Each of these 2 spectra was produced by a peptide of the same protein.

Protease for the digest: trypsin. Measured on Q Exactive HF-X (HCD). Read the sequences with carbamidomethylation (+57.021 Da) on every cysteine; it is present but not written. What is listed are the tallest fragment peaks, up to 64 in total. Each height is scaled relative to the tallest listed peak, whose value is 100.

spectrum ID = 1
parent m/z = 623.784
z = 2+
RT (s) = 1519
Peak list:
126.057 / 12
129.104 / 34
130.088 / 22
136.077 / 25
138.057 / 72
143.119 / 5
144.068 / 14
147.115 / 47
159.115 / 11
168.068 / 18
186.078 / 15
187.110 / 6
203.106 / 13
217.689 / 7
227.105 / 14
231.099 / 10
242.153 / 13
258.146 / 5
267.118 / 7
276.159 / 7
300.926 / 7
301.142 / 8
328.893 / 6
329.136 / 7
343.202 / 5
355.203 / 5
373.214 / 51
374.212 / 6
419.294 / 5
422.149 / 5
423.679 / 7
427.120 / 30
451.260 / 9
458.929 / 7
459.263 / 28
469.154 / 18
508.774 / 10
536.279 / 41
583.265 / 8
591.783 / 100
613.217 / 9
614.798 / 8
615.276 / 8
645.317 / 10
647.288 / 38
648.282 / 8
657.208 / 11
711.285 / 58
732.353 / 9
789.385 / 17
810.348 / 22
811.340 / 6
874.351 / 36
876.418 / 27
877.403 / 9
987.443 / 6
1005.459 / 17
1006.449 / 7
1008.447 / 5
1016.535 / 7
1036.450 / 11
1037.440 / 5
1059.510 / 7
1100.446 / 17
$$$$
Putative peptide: RYEM(+15.99)DYPEK
Chance of being right: 99%
Peak annotations:
y1 +K: 147.115
y2 +E: 276.159
y3 +P: 373.214
y4 +Y: 536.279
b5: 711.285
b6 +Y: 874.351
b8 +PE: 1100.446
y1-H2O: 129.104
y1-NH3: 130.088
y2-H2O: 258.146
y3-H2O: 355.203
b5-CH4SO: 647.288
b6-CH4SO: 810.348
b8-CH4SO: 1036.450
p-CH4SO++: 591.783
Imm-Y: 136.077

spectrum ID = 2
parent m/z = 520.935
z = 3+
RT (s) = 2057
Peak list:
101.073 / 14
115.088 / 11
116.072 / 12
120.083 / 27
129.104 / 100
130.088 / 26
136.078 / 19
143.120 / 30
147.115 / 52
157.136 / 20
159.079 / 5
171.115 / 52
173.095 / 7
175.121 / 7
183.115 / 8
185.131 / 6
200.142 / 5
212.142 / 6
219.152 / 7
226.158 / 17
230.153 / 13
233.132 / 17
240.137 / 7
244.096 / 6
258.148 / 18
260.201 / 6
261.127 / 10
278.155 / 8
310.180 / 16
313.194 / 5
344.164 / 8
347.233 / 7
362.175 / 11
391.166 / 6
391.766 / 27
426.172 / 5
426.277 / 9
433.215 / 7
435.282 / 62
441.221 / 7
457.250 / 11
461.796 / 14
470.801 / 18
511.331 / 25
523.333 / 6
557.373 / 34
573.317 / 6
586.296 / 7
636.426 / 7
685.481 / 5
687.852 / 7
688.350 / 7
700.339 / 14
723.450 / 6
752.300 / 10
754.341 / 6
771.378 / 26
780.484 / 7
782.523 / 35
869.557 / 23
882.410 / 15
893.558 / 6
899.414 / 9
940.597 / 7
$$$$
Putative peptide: TKPYTAQANEFYK
Chance of being right: 99%
Peak annotations:
y1 +K: 147.115
y2 +Y: 310.180
y3 +F: 457.250
y4 +E: 586.296
y5 +N: 700.339
y6 +A: 771.378
b2 +TK: 230.153
y1-H2O: 129.104
y1-NH3: 130.088
y7-NH3: 882.410
y7-H2O++: 441.221
b2-H2O: 212.142
int. PYT-H2O: 344.164
int. PYT: 362.175
int. NEF: 391.166
int. PYTA: 433.215
Imm-Q: 101.073
Imm-F: 120.083
Imm-Y: 136.078

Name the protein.
Glycosyltransferase (CKN69_00195, A0A7Z8G679, Carnobacterium divergens).

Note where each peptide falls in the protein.
RYEMDYPEK (51-59), TKPYTAQANEFYK (238-250).

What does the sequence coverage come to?
Of the 306 residues in the protein, the peptides cover 22, or 7%.